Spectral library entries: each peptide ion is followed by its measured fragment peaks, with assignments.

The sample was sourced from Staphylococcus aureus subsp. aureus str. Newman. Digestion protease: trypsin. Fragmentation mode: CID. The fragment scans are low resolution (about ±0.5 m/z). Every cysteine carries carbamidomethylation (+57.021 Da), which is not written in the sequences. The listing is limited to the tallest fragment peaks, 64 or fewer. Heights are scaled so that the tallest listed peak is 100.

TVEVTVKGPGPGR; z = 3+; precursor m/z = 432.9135
- m/z=155.00 intensity=1
- m/z=172.20 intensity=1
- m/z=173.10 intensity=11 ann=a2
- m/z=201.14 intensity=8 ann=b2
- m/z=211.02 intensity=2
- m/z=255.28 intensity=1
- m/z=270.66 intensity=1
- m/z=318.84 intensity=2
- m/z=320.92 intensity=5
- m/z=322.93 intensity=4
- m/z=330.20 intensity=3 ann=b3
- m/z=332.27 intensity=1
- m/z=334.76 intensity=2
- m/z=345.23 intensity=1
- m/z=360.28 intensity=1
- m/z=367.84 intensity=1
- m/z=376.43 intensity=1
- m/z=379.17 intensity=1
- m/z=394.35 intensity=1
- m/z=397.74 intensity=1
- m/z=398.63 intensity=1
- m/z=399.53 intensity=2
- m/z=401.02 intensity=1
- m/z=402.95 intensity=2
- m/z=411.94 intensity=3
- m/z=415.31 intensity=1
- m/z=417.26 intensity=10
- m/z=418.00 intensity=2
- m/z=418.99 intensity=1
- m/z=421.23 intensity=2
- m/z=422.40 intensity=2
- m/z=423.46 intensity=7
- m/z=424.10 intensity=4
- m/z=426.77 intensity=2
- m/z=470.93 intensity=2
- m/z=475.41 intensity=1
- m/z=483.38 intensity=1
- m/z=484.40 intensity=23 ann=y10 2+
- m/z=485.27 intensity=2
- m/z=518.54 intensity=1
- m/z=526.23 intensity=2
- m/z=526.94 intensity=1
- m/z=534.00 intensity=3
- m/z=535.27 intensity=8
- m/z=539.10 intensity=1
- m/z=539.77 intensity=3
- m/z=540.37 intensity=4 ann=y6
- m/z=548.89 intensity=100 ann=y11 2+
- m/z=562.49 intensity=13
- m/z=563.30 intensity=2
- m/z=583.82 intensity=3
- m/z=590.73 intensity=2
- m/z=591.55 intensity=3
- m/z=592.47 intensity=8
- m/z=598.31 intensity=1
- m/z=611.39 intensity=3 ann=b6-H2O
- m/z=710.36 intensity=2
Reliability: 0.99

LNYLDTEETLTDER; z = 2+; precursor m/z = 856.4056
- m/z=304.16 intensity=23 ann=y2
- m/z=346.17 intensity=5
- m/z=391.20 intensity=27 ann=b3
- m/z=392.21 intensity=4 ann=b3 iso1
- m/z=419.14 intensity=14 ann=y3
- m/z=459.29 intensity=7
- m/z=476.41 intensity=5 ann=a4
- m/z=504.31 intensity=8 ann=b4
- m/z=520.25 intensity=29 ann=y4
- m/z=619.42 intensity=9 ann=b5
- m/z=633.51 intensity=25 ann=y5
- m/z=716.31 intensity=4 ann=y6-H2O
- m/z=720.48 intensity=9 ann=b6
- m/z=734.28 intensity=49 ann=y6
- m/z=735.35 intensity=5 ann=y6 iso1
- m/z=739.68 intensity=5
- m/z=742.86 intensity=26 ann=y12 2+
- m/z=743.50 intensity=4
- m/z=748.91 intensity=4
- m/z=782.52 intensity=5
- m/z=802.65 intensity=8
- m/z=814.38 intensity=7
- m/z=824.13 intensity=9
- m/z=830.17 intensity=5
- m/z=831.42 intensity=8 ann=b7-H2O
- m/z=832.51 intensity=13 ann=b7-NH3
- m/z=834.57 intensity=5
- m/z=835.58 intensity=5
- m/z=837.78 intensity=4
- m/z=838.43 intensity=16
- m/z=839.07 intensity=11
- m/z=844.22 intensity=4
- m/z=845.53 intensity=13 ann=y7-H2O
- m/z=847.30 intensity=16 ann=parent-H2O 2+
- m/z=848.09 intensity=5
- m/z=863.52 intensity=20 ann=y7
- m/z=882.76 intensity=5
- m/z=960.55 intensity=8 ann=b8-H2O
- m/z=961.54 intensity=4
- m/z=974.58 intensity=6 ann=y8-H2O
- m/z=978.38 intensity=12 ann=b8
- m/z=992.52 intensity=37 ann=y8
- m/z=1061.54 intensity=7 ann=b9-H2O
- m/z=1062.57 intensity=5
- m/z=1075.59 intensity=11 ann=y9-H2O
- m/z=1076.66 intensity=13 ann=y9-NH3
- m/z=1077.77 intensity=4 ann=y9-NH3 iso1
- m/z=1079.63 intensity=9 ann=b9
- m/z=1093.59 intensity=45 ann=y9
- m/z=1130.88 intensity=4
- m/z=1157.67 intensity=7
- m/z=1174.67 intensity=17 ann=b10-H2O
- m/z=1175.67 intensity=5
- m/z=1190.61 intensity=24 ann=y10-H2O
- m/z=1192.67 intensity=15 ann=b10
- m/z=1208.59 intensity=100 ann=y10
- m/z=1209.57 intensity=8 ann=y10 iso1
- m/z=1275.74 intensity=5 ann=b11-H2O
- m/z=1293.75 intensity=4 ann=b11
- m/z=1303.50 intensity=7 ann=y11-H2O
- m/z=1321.64 intensity=39 ann=y11
- m/z=1390.79 intensity=6 ann=b12-H2O
- m/z=1408.83 intensity=9 ann=b12
- m/z=1484.79 intensity=14 ann=y12
Reliability: 0.99